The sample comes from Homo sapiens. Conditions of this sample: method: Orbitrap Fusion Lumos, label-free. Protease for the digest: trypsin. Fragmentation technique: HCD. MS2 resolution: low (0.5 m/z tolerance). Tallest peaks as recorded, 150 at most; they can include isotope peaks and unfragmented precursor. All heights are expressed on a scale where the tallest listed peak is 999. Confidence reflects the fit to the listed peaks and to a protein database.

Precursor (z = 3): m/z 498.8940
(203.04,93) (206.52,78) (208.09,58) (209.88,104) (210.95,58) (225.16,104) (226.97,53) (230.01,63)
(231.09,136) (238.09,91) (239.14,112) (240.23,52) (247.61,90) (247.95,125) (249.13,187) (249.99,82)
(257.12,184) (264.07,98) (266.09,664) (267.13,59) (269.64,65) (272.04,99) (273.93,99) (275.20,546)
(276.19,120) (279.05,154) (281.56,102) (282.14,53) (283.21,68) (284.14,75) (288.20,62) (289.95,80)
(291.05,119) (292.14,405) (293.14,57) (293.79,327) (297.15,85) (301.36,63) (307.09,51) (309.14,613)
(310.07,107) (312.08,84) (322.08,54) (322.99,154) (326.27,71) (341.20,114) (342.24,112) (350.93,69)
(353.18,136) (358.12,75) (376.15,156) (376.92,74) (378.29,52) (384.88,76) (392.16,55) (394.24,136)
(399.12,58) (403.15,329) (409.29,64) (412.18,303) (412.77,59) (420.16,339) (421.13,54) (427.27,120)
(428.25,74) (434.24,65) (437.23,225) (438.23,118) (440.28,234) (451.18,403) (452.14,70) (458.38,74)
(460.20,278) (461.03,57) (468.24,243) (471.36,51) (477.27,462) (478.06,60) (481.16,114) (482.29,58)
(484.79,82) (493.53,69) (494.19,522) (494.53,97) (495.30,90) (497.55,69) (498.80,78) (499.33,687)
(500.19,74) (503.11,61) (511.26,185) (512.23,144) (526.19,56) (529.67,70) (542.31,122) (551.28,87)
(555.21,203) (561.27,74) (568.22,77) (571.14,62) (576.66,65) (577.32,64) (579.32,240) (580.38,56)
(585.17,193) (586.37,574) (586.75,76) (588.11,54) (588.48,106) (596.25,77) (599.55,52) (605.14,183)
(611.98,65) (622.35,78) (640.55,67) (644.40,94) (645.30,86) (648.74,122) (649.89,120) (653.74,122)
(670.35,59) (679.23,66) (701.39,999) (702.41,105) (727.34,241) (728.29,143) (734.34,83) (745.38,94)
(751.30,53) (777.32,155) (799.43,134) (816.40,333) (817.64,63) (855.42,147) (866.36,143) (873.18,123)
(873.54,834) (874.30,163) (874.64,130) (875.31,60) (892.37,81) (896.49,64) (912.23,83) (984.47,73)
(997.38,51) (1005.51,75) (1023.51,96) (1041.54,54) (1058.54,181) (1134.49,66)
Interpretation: [Carbamyl]-HQQGQGDDSSHKK (0.80)
Interpreted peaks:
ion	m/z
b4++	247.61
y2	275.20
y8+++ or b2-NH3	292.14
y5++	293.79
b2	309.14
y3-H2O	394.24
y3	412.18
b3-NH3	420.16
b3-NH3 M+1	421.13
b3 or y8++	437.23
b4	494.19
b10++	542.31
y5	586.37
b5	622.35
b6	679.23
y6	701.39
y6 M+1	702.41
y7	816.40
y8	873.54
y10	1058.54